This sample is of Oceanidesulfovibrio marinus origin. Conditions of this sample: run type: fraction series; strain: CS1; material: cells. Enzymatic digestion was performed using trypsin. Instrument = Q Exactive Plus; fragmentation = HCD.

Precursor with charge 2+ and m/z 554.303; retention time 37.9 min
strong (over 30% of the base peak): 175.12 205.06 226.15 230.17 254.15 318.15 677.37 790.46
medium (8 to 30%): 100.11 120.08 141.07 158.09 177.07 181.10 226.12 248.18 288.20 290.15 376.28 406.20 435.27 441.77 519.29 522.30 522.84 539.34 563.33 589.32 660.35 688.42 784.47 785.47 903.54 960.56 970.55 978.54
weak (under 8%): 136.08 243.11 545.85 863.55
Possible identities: {"M(+15.99)GLINQFLR": "99%"}
Modified residues: oxidation on M1
Chemical formula: C49H82N14O13S
Monoisotopic mass: 1106.5907 Da
Share of listed intensity explained: 69%
Protein's organism: Oceanidesulfovibrio marinus
Residues the ladder does not order: none
What each peak is: 120.08 [imm. F]; 141.07 [b2-CH4SO]; 158.09 [y1-NH3]; 175.12 [y1]; 177.07 [a2]; 205.06 [b2]; 243.11 [int NQ]; 254.15 [b3-CH4SO]; 288.20 [y2]; 290.15 [a3]; 318.15 [b3]; 435.27 [y3]; 522.30 [precursor-CH4SO 2+]; 563.33 [y4]; 660.35 [y5-NH3]; 677.37 [y5]; 790.46 [y6]; 903.54 [y7]; 960.56 [y8]